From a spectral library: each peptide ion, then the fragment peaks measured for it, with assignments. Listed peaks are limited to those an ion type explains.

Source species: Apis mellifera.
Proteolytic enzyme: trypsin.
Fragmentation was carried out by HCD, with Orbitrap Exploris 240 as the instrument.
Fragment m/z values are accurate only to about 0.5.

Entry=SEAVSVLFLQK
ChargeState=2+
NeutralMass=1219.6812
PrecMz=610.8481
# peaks
120.18: 92 imm. F
129.15: 21 y(1)-18
147.18: 22 y(1)
189.15: 39 a(2)
217.18: 100 b(2)
257.20: 14 y(2)-18
258.19: 22 y(2)-17
270.18: 12 b(3)-18
275.26: 23 y(2)
288.16: 51 b(3)
359.27: 13 a(4)
388.35: 19 y(3)
535.32: 18 y(4)
834.60: 27 y(7)
835.55: 11 y(7) M+1
END
Confidence in the match: 0.99

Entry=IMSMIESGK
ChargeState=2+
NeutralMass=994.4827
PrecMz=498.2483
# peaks
104.14: 13 imm. M
129.19: 17 y(1)-18
147.25: 15 y(1)
186.21: 7 y(2)-18
204.15: 15 y(2)
217.20: 100 a(2)
245.16: 19 b(2)
291.22: 48 y(3)
304.25: 8 a(3)
314.17: 7 b(3)-18
332.23: 18 b(3)
402.24: 18 y(4)-18
420.28: 26 y(4)
533.37: 21 y(5)
664.41: 7 y(6)
751.50: 54 y(7)
752.38: 20 y(7) M+1
882.49: 20 y(8)
END
Confidence in the match: 0.99

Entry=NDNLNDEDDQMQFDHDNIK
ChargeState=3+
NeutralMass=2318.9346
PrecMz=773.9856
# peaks
147.20: 37 y(1)
202.13: 35 a(2)
212.16: 18 b(2)-18
213.14: 22 b(2)-17
230.17: 100 b(2)
260.24: 28 y(2)
327.17: 28 b(3)-17
344.17: 44 b(3)
357.26: 23 y(3)-17
374.26: 32 y(3)
457.24: 22 b(4)
489.29: 23 y(4)
626.37: 38 y(5)
627.33: 14 y(5) M+1
741.45: 32 y(6)
742.40: 16 y(6) M+1
871.46: 13 y(7)-17
888.55: 36 y(7)
889.54: 19 y(7) M+1
999.53: 23 y(8)-17
1016.58: 19 y(8)
1017.52: 12 y(8) M+1
1147.63: 18 y(9)
1148.63: 12 y(9) M+1
END
Confidence in the match: 0.99

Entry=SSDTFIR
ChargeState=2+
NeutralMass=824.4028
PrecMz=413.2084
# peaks
120.19: 53 imm. F
147.19: 91 a(2)
157.16: 33 b(2)-18 or y(1)-18
175.21: 100 y(1)
270.20: 7 y(2)-18
271.29: 26 y(2)-17
288.29: 23 y(2)
418.28: 10 y(3)-17
435.29: 36 y(3)
436.36: 10 y(3) M+1
536.38: 73 y(4)
537.35: 26 y(4) M+1
633.42: 10 y(5)-18 or b(6)-18
651.44: 46 y(5)
652.41: 19 y(5) M+1
720.45: 6 y(6)-18
738.42: 16 y(6)
739.37: 7 y(6) M+1
END
Confidence in the match: 0.99